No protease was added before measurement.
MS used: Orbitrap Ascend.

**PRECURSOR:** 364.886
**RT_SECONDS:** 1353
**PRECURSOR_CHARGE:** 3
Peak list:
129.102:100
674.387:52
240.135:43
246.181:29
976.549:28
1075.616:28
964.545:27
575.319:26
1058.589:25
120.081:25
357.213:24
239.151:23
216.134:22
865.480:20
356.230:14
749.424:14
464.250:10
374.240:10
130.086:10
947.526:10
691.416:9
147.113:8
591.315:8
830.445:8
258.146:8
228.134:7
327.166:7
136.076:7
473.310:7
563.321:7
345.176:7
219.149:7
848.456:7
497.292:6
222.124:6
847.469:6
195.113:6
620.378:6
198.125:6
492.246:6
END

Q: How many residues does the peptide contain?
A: Residue count: 9.

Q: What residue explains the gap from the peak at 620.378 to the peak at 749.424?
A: For a gap of 129.046, the match is glutamate (E), with residue mass 129.043.

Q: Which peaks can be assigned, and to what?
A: 246.18 y2, 374.24 y3, 473.31 y4, 620.38 y5, 749.42 y6, 964.55 y8, 216.13 b2, 847.47 b7, 356.23 y3-H2O, 357.21 y3-NH3, 947.53 y8-NH3, 198.13 b2-H2O, 228.13 b4-H2O++, 830.45 b7-NH3, 327.17 internal SKE-H2O, 345.18 internal SKE, 492.25 internal SKEF, 120.08 imm F

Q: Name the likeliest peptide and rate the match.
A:
#1 KSKEFVQKV (99%)

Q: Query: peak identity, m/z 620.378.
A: The peak at m/z 620.378 is assigned to y5, which represents the last 5 residues (FVQKV), charge 1+.

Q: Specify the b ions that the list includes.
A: b2 and b7.